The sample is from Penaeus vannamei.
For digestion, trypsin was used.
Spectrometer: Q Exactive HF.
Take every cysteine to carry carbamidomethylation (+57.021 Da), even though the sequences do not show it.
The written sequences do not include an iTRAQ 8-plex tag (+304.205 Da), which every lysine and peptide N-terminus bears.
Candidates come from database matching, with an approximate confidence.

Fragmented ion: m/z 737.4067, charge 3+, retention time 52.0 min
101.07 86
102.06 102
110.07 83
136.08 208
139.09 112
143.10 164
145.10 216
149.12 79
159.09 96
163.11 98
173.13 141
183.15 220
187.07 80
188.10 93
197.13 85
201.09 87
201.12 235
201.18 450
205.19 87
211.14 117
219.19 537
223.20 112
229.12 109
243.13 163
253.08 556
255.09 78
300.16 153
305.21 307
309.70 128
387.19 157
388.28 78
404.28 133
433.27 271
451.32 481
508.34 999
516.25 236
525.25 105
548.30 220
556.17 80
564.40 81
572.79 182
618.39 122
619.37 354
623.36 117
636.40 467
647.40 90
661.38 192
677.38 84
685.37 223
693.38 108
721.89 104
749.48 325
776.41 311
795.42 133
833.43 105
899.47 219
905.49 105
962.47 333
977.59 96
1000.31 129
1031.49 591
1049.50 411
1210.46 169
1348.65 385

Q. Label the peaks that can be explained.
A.
- y1 +K, 451.32
- y2 +G, 508.34
- y3 +Q, 636.40
- y4 +L, 749.48
- y6 +DL, 977.59
- b1 +Q, 433.27
- b2 +D, 548.30
- b3 +L, 661.38
- b4 +D, 776.41
- b5 +G, 833.43
- b6 +E, 962.47
- b7 +S, 1049.50
- b10 +IAD, 1348.65
- y3-18, 618.39
- y3-17, 619.37
- b7-18, 1031.49
- int SI-28, 173.13
- int GE, 187.07
- int SI, 201.12
- int DL, 229.12
- int IAD, 300.16
- imm Q, 101.07
- imm E, 102.06

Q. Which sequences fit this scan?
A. QDLDGESIADLLQGK
Conf.: 99%

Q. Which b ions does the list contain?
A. b1, b2, b3, b4, b5, b6, b7 and b10.

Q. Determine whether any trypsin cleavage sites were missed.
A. Zero.